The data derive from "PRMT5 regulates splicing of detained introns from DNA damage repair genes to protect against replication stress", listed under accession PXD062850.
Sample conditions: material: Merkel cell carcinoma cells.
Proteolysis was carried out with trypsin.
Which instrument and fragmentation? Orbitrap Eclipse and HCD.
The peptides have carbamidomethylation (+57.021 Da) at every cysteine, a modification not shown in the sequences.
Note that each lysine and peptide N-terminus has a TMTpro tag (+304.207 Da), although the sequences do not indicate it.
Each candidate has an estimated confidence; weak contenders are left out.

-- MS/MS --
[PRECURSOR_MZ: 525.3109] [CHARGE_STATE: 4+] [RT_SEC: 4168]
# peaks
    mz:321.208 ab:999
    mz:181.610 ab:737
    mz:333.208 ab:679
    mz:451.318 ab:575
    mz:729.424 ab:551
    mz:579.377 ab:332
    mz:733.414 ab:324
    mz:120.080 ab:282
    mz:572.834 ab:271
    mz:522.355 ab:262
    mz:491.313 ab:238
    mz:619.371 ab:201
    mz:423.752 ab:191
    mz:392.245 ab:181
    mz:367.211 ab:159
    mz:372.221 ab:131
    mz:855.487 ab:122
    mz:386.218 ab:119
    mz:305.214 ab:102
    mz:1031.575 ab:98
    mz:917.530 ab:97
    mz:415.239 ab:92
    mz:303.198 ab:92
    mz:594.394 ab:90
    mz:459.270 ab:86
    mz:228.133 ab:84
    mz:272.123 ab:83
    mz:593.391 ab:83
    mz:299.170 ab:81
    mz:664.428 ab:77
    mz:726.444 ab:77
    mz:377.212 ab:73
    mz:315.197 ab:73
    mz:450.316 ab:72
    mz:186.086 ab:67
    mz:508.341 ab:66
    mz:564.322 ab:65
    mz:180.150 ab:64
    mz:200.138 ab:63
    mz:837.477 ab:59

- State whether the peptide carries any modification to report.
  None.

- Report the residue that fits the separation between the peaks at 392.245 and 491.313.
  gap=99.068; residue=valine (V); residue mass=99.068

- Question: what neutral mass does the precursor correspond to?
  (m/z − 1.00728) × 4 = 2097.214 Da.

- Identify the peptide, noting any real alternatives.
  {"SVQNLANLVEFGAK": 0.90}

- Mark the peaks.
  y1 = 451.318, y2 = 522.355, y3 = 579.377, y4 = 726.444, y5 = 855.487, b1 = 392.245, b2 = 491.313, b3 = 619.371, b4 = 733.414, b6 = 917.530, b7 = 1031.575, y5-H2O = 837.477, internal NLA = 299.170, immonium F = 120.080, intact tag = 305.214

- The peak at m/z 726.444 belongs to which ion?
  The ion y4 accounts for m/z 726.444: the last 4 residues (FGAK), charge 1+.

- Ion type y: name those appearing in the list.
  y1, y2, y3, y4 and y5.

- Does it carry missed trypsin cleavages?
  No missed cleavages.